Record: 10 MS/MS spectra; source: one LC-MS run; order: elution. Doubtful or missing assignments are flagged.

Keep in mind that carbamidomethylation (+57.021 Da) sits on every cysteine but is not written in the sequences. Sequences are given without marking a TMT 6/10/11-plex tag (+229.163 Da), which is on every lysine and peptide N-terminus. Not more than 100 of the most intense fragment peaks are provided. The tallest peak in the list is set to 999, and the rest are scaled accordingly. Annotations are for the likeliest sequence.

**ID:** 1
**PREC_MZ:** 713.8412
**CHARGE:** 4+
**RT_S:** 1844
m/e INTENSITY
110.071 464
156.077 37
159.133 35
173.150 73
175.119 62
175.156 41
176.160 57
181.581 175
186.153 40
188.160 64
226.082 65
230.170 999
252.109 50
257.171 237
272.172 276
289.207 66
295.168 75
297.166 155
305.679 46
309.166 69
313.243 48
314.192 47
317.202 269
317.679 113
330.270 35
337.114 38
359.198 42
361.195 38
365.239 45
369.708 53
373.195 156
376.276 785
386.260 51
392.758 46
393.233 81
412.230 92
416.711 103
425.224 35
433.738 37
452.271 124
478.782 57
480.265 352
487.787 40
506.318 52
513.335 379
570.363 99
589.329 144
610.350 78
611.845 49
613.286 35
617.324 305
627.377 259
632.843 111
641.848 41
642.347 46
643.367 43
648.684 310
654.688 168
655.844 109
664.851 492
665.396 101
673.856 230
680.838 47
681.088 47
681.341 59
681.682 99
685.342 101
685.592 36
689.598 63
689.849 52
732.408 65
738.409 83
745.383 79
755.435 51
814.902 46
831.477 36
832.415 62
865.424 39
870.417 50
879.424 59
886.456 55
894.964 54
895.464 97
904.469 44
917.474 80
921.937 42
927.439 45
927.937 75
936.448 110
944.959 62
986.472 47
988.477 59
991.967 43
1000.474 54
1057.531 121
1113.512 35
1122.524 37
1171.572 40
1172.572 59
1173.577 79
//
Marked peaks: 230.170 (intact tag); 376.276 (y1); 110.071 (Imm-H); 513.335 (y2); 480.265 (b2); 617.324 (b3); 317.202 (b1); 627.377 (y3); 257.171 (y2 2+); 373.195 (b4 2+); 589.329 (a3); 452.271 (a2); 936.448 (b14-H3PO4 2+); 416.711 (b5 2+); 685.342 (y9 2+); 738.409 (y4-NH3); 745.383 (b4); 610.350 (y3-NH3); 295.168 (y5 3+); 309.166 (b3 2+); 289.207 (a1); 832.415 (b5); 879.424 (b13-H3PO4 2+); 988.477 (b7-H3PO4); 1000.474 (b15-H3PO4 2+); 369.708 (y4-NH3 2+); 755.435 (y4); 252.109 (int(NH)); 314.192 (y3 2+); 814.902 (b12-H3PO4 2+); 305.679 (y3-NH3 2+); 433.738 (y5-NH3 2+)
First choice: SYHQSSS[Phospho]LRQNEENQQNHK [55%]; or SYHQSS[Phospho]SLRQNEENQQNHK [45%]

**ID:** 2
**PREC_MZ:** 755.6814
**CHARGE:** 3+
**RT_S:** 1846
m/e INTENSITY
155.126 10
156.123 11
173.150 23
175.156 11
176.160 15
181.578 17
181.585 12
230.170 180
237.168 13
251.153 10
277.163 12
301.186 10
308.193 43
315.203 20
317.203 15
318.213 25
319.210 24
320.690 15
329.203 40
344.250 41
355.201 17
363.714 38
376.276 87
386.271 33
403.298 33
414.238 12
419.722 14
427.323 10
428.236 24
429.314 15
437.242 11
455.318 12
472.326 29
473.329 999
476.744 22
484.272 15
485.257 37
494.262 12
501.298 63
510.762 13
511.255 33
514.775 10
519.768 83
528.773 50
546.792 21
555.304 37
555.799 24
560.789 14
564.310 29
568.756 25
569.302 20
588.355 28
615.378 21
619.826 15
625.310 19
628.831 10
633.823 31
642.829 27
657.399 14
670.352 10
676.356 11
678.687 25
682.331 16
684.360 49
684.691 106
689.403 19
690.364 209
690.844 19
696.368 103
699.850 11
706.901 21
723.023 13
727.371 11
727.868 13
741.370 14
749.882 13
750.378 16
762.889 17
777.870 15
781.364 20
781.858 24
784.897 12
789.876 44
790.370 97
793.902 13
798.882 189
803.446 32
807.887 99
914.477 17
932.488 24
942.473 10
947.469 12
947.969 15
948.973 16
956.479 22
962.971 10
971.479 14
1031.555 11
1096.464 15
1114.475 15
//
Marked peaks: 473.329 (y2); 230.170 (intact tag); 376.276 (y1); 501.298 (b2); 329.203 (b3 2+); 363.714 (b4-H3PO4 2+); 485.257 (b6-H3PO4 2+); 386.271 (b1); 803.446 (y5); 588.355 (y3); 568.756 (b7-H3PO4 2+); 428.236 (b5-H3PO4 2+); 932.488 (y6); 689.403 (y4); 914.477 (y6-H2O); 320.690 (b3-NH3 2+); 484.272 (b2-NH3); 657.399 (b3); 723.023 (precursor-H3PO4 3+); 237.168 (y2 2+); 455.318 (y2-H2O); 1031.555 (y7); 251.153 (b2 2+)
First choice: RDRS[Phospho]ENS[Phospho]VENTDPK [90%]; or RDRS[Phospho]ENSVENT[Phospho]DPK [10%]
Mods: phosphorylation on S4 and phosphorylation on S7
Chemical formula: C80[13C]8H149N25[15N]2O38P2
Error: -0.8 ppm

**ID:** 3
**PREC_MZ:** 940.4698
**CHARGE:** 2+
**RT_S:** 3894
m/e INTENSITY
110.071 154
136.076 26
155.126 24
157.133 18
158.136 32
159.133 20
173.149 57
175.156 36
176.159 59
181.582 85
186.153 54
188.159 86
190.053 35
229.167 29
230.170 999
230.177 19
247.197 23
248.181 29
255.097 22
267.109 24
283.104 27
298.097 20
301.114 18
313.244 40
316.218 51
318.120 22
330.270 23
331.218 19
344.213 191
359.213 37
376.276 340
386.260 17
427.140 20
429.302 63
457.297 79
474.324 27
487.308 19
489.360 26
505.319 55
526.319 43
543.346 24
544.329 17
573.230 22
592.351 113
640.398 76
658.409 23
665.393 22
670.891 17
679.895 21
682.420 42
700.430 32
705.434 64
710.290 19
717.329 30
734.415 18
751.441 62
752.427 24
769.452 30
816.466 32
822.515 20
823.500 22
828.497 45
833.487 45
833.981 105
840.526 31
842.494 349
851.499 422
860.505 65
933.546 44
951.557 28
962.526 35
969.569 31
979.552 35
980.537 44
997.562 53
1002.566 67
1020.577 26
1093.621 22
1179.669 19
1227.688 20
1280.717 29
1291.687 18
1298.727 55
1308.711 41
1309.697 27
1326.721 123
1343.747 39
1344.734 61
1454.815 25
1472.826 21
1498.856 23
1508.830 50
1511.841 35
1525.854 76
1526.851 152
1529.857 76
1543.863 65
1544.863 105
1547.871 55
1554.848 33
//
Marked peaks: 230.170 (intact tag); 376.276 (y1); 344.213 (b1); 592.351 (y3); 457.297 (b2); 1002.566 (y7-H3PO4); 705.434 (y4); 429.302 (a2); 505.319 (y2); 316.218 (a1); 933.546 (y6); 526.319 (b3-H3PO4); 682.420 (b4-H3PO4); 816.466 (y5-H2O); 487.308 (y2-H2O)
First choice: NLS[Phospho]RS[Phospho]VEISEK [80%]; or NLSRS[Phospho]VEIS[Phospho]EK [15%]

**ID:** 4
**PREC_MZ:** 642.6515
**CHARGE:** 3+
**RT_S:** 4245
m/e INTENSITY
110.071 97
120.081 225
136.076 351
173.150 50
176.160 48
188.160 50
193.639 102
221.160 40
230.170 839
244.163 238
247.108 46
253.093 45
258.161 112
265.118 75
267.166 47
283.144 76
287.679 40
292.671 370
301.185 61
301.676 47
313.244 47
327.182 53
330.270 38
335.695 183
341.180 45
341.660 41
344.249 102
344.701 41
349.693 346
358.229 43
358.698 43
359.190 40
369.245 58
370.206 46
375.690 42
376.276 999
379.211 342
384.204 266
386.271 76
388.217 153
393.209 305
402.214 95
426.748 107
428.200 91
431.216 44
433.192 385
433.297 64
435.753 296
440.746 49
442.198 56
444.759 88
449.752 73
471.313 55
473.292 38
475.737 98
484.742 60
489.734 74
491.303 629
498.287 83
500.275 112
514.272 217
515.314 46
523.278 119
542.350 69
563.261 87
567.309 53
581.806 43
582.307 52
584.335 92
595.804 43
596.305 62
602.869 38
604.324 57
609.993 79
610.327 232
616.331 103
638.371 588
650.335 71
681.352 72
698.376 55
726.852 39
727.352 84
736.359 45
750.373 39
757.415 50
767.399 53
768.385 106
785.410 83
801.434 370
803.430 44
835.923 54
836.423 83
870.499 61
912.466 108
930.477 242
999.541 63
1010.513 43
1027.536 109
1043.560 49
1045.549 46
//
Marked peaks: 376.276 (y1); 230.170 (intact tag); 491.303 (y2); 638.371 (y3); 433.192 (b5-H2O 2+); 292.671 (b3-H3PO4 2+); 801.434 (y4); 136.076 (Imm-Y); 349.693 (b4-H3PO4 2+); 393.209 (b5-H3PO4 2+); 930.477 (y5); 120.081 (Imm-F); 514.272 (b7-H3PO4 2+); 258.161 (b2 2+); 1027.536 (b7-H3PO4); 912.466 (y5-H2O); 193.639 (b1 2+); 584.335 (b3-H3PO4); 563.261 (b7 2+); 498.287 (b2-NH3); 785.410 (b5-H3PO4); 609.993 (precursor-H3PO4 3+); 386.271 (b1); 489.734 (b6-H2O 2+); 449.752 (b6-H3PO4 2+); 596.305 (b8-H3PO4 2+ iso1); 442.198 (b5 2+); 698.376 (b4-H3PO4); 1043.560 (y6); 515.314 (b2); 595.804 (b8-H3PO4 2+); 341.660 (b3 2+); 726.852 (b10-H3PO4 2+); 473.292 (y2-H2O)
First choice: RES[Phospho]NSIEYFDK [98%]
Mods: phosphorylation on S3
Chemical formula: C76[13C]8H131N18[15N]2O29P
Error: -0.6 ppm

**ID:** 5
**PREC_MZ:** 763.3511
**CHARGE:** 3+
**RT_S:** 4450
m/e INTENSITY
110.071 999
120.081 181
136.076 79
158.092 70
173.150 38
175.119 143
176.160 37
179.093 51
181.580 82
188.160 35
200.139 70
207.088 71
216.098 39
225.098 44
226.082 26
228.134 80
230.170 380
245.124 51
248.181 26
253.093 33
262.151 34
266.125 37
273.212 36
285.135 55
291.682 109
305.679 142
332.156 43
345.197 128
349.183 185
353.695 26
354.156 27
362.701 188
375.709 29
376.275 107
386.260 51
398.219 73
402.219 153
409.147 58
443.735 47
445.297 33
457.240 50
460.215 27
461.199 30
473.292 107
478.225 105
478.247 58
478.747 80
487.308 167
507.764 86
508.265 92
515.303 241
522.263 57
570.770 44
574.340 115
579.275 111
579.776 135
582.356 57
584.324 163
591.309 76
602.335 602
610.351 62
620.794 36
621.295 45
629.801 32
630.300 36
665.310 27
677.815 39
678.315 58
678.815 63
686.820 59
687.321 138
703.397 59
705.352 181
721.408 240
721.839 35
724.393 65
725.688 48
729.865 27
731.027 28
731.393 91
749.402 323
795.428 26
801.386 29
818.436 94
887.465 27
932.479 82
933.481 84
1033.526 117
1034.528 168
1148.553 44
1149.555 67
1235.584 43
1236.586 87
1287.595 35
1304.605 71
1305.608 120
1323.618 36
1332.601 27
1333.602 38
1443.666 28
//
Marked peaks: 110.071 (Imm-H); 602.335 (b4); 230.170 (intact tag); 749.402 (b5); 515.303 (b3); 721.408 (a5); 349.183 (y3); 120.081 (Imm-F); 705.352 (y6); 487.308 (a3); 584.324 (b4-H2O); 402.219 (b2); 175.119 (y1); 579.776 (b9-H3PO4 2+ iso1); 345.197 (b1); 1033.526 (y9); 574.340 (a4); 579.275 (b9-H3PO4 2+); 478.225 (y4); 818.436 (y7); 508.265 (y9-H2O 2+); 731.393 (b5-H2O); 933.481 (y8 iso1); 932.479 (y8); 228.134 (int(NI)); 591.309 (y5); 1304.605 (y12-H3PO4); 158.092 (y1-NH3); 200.139 (int(NI-CO)); 686.820 (b11-H3PO4 2+); 478.247 (b7-H3PO4 2+); 285.135 (int(FH)); 245.124 (y2-NH3); 443.735 (b6 2+); 1148.553 (y10); 332.156 (y3-NH3); 1235.584 (y11); 216.098 (int(TN)); 630.300 (b10-H3PO4 2+ iso1); 262.151 (y2); 629.801 (b10-H3PO4 2+); 461.199 (y4-NH3); 460.215 (y4-H2O)
First choice: DGLSFHS[Phospho]SDTNINIESSR [98%]
Mods: phosphorylation on S7
Chemical formula: C89[13C]4H148N26[15N]O38P
Error: -0.3 ppm

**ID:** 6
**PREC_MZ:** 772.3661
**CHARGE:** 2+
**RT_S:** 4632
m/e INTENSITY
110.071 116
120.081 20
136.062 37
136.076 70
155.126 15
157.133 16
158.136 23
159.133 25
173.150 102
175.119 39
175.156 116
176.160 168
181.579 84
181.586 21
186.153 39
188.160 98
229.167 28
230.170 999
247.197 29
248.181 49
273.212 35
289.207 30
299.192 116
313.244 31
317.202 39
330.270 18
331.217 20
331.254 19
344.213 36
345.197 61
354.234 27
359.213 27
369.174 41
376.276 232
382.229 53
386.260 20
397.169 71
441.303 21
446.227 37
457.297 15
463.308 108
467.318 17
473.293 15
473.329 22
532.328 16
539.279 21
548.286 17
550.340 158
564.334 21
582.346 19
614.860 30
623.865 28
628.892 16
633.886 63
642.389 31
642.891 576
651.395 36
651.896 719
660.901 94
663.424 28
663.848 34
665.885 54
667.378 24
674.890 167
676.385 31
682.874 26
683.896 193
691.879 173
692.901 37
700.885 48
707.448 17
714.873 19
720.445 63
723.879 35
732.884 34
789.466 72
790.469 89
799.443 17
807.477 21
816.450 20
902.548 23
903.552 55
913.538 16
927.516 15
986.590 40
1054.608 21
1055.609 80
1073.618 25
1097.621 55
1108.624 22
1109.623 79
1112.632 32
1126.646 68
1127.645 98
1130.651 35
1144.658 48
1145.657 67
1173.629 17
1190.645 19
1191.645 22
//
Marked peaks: 230.170 (intact tag); 376.276 (y1); 550.340 (y3); 463.308 (y2); 789.466 (y6-H3PO4); 397.169 (b1); 720.445 (y5); 369.174 (a1); 446.227 (b2-H3PO4); 663.424 (y4); 902.548 (y7-H3PO4); 532.328 (y3-H2O)
First choice: S[Phospho]M[Oxidation]IS[Phospho]GISSK [90%]
Mods: phosphorylation on S1, oxidation on M2 and phosphorylation on S4
Chemical formula: C53[13C]8H110N12[15N]2O25P2S
Error: +0.3 ppm

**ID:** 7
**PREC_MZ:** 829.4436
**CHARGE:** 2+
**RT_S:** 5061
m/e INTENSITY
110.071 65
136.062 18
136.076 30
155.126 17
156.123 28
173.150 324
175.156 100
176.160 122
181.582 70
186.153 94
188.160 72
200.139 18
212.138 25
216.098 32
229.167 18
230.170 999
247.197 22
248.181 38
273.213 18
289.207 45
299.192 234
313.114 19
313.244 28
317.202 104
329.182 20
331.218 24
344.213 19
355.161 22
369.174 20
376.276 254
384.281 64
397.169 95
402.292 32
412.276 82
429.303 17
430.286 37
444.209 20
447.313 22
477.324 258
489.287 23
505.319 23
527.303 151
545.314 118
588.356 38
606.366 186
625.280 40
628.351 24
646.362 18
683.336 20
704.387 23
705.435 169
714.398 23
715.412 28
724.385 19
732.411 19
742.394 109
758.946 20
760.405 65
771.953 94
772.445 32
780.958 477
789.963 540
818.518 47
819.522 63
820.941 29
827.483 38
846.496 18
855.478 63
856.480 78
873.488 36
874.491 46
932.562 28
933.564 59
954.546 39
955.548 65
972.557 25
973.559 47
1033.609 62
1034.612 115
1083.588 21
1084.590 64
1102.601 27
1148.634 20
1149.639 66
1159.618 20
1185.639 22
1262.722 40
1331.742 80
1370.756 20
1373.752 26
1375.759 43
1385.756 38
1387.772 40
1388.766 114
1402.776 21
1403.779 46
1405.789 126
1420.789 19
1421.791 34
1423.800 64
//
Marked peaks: 230.170 (intact tag); 477.324 (y2); 376.276 (y1); 606.366 (y3); 705.435 (y4); 527.303 (b3-H3PO4); 742.394 (b5-H3PO4); 397.169 (b1); 412.276 (b2-H3PO4); 855.478 (b6-H3PO4); 1033.609 (y7); 818.518 (y5); 625.280 (b3); 954.546 (b7-H3PO4); 588.356 (y3-H2O); 932.562 (y6); 628.351 (b4-H3PO4); 1083.588 (b8-H3PO4); 444.209 (int(IDTN)); 369.174 (a1); 329.182 (int(TNI)); 1148.634 (y8)
First choice: S[Phospho]IDTNIVETK [99%]
Mods: phosphorylation on S1
Chemical formula: C63[13C]8H123N14[15N]2O26P
Error: -0.9 ppm

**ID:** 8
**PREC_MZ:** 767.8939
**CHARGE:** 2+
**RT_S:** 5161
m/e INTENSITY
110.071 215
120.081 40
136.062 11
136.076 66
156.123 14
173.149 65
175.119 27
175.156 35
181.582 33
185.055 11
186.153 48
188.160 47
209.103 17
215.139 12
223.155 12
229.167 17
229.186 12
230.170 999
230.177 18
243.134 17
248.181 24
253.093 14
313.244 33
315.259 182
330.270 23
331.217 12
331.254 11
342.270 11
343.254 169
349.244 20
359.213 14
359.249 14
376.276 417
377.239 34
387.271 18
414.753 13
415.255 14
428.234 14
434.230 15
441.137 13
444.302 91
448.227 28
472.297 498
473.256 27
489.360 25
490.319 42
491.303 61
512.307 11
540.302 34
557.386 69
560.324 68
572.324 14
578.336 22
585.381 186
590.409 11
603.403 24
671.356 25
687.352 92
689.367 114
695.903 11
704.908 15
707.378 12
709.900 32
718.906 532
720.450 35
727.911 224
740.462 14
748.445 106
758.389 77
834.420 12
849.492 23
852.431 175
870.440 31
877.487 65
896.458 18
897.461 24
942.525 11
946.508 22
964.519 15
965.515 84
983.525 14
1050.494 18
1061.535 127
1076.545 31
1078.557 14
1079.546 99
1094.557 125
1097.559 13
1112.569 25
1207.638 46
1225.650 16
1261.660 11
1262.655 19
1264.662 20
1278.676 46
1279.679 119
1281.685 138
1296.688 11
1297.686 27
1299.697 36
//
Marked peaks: 230.170 (intact tag); 718.906 (precursor-H3PO4 2+); 472.297 (b2); 376.276 (y1); 585.381 (b3); 315.259 (a1); 852.431 (y5-H3PO4); 343.254 (b1); 1061.535 (b7-H3PO4); 1094.557 (y7-H3PO4); 689.367 (y4-H3PO4); 748.445 (b4); 444.302 (a2); 965.515 (y6-H3PO4); 557.386 (a3); 560.324 (y3-H3PO4); 136.076 (Imm-Y); 877.487 (b5); 491.303 (y2); 720.450 (a4); 849.492 (a5); 946.508 (b6-H3PO4); 243.134 (int(EI)); 359.249 (y1-NH3); 215.139 (int(EI-CO))
First choice: IEIYES[Phospho]DK [99%]
Mods: phosphorylation on S6
Chemical formula: C60[13C]8H110N11[15N]2O24P
Error: -0.1 ppm

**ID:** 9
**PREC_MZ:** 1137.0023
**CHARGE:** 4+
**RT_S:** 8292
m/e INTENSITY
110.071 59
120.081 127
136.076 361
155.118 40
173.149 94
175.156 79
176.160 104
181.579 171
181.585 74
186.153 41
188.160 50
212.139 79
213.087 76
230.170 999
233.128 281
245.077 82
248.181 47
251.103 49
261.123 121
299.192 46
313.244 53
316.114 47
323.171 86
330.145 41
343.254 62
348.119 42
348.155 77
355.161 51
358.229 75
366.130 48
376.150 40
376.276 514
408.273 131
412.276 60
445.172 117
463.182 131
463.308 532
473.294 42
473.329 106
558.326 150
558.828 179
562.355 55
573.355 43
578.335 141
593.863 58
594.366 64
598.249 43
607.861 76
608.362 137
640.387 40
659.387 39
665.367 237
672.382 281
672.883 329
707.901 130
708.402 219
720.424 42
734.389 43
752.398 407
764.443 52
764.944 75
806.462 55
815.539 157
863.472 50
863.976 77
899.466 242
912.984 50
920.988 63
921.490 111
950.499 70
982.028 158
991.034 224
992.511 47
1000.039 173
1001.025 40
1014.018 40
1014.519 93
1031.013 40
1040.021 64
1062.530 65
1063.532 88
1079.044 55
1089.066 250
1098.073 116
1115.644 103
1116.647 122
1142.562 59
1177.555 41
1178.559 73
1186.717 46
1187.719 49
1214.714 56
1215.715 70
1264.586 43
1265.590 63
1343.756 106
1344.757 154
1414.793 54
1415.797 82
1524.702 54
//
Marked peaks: 230.170 (intact tag); 463.308 (y2); 376.276 (y1); 752.398 (y5); 136.076 (Imm-Y); 672.883 (b8 2+ iso1); 672.382 (b8 2+); 899.466 (y6); 665.367 (y4); 708.402 (b9 2+ iso1); 558.828 (b6 2+ iso1); 815.539 (b3); 1344.757 (b8 iso1); 558.326 (b6 2+); 578.335 (y3); 463.182 (int(DPYS)); 408.273 (b3 2+); 707.901 (b9 2+); 120.081 (Imm-F); 1116.647 (b6 iso1); 921.490 (b13-H3PO4 2+ iso1); 1343.756 (b8); 1115.644 (b6); 1014.519 (b15-H3PO4 2+ iso1); 1415.797 (b9 iso1); 863.976 (b12-H3PO4 2+ iso1); 348.155 (int(PYS)); 607.861 (b7 2+); 764.944 (b10 2+ iso1); 1215.715 (b7 iso1); 1062.530 (y7); 1265.590 (y9 iso1); 920.988 (b13-H3PO4 2+); 343.254 (b1); 1214.714 (b7); 1414.793 (b9); 1524.702 (y11); 764.443 (b10 2+); 863.472 (b12-H3PO4 2+); 1187.719 (a7 iso1); 366.130 (int(YSD)); 316.114 (int(GEE)); 1186.717 (a7); 1264.586 (y9); 734.389 (y5-H2O); 348.119 (int(YSD-H2O)); 330.145 (int(PYS-H2O)); 1177.555 (y8); 376.150 (int(DPY)); 1014.018 (b15-H3PO4 2+)
First choice: LKDEGNVEALT[Phospho]DDGEEGS[Phospho]IDEADPYSDYFSSDSK [90%]; or LKDEGNVEALT[Phospho]DDGEEGSIDEADPY[Phospho]SDYFSSDSK [5%]
Mods: phosphorylation on T11 and phosphorylation on S18
Chemical formula: C179[13C]12H291N40[15N]3O80P2
Error: -0.3 ppm

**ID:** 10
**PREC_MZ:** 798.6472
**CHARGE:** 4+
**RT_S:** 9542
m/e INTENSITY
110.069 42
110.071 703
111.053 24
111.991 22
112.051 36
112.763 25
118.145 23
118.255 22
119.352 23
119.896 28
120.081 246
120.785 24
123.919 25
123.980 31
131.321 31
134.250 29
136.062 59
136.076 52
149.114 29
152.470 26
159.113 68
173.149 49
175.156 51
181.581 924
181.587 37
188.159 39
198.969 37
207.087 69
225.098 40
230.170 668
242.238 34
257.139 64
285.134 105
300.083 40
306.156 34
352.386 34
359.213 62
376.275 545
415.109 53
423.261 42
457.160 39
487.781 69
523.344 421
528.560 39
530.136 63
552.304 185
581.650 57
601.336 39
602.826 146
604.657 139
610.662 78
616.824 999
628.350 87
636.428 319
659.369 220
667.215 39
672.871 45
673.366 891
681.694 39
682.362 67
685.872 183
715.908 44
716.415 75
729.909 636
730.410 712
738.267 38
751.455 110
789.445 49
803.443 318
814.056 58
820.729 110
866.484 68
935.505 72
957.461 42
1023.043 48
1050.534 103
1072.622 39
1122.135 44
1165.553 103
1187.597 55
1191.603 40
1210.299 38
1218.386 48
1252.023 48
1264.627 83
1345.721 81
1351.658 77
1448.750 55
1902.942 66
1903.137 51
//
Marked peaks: 616.824 (b6 2+); 673.366 (b7 2+); 730.410 (b8 2+ iso1); 110.071 (Imm-H); 230.170 (intact tag); 729.909 (b8 2+); 376.275 (y1); 523.344 (y2); 636.428 (y3); 803.443 (b9 2+); 120.081 (Imm-F); 552.304 (b5 2+); 751.455 (y4); 285.134 (int(FH)); 1165.553 (y8-H3PO4); 1050.534 (y7-H3PO4); 1264.627 (y9-H3PO4); 1345.721 (b7); 610.662 (b11 3+); 1351.658 (y10-H3PO4); 935.505 (y6-H3PO4); 487.781 (b4 2+); 207.087 (int(HS-H2O)); 866.484 (y5); 257.139 (int(FH-CO)); 359.213 (b1); 581.650 (b10 3+); 423.261 (b3 2+); 225.098 (int(HS))
First choice: EEKEEEIIFHSVDDS[Phospho]DDLFK [99%]
Mods: phosphorylation on S15
Chemical formula: C130[13C]12H219N27[15N]3O50P
Error: +0.9 ppm

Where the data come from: Species sampled: Plasmodium falciparum 3D7. Sample conditions: strain: 3D7 DiCre PP7-HA:loxP; material: schizonts (saponin-lysed parasite pellet); medium: RPMI 1640 with Albumax II in human erythrocytes; extract: SMOAC phosphopeptide enrichment, basic reversed-phase fractionation; tmt channels: vehicle (DMSO) vs rapamycin-induced PP7 disruption, 5 each; fraction: fraction 4. The proteins underwent trypsin digestion. The fragmentation method was HCD, and the measurements were made on Orbitrap Eclipse.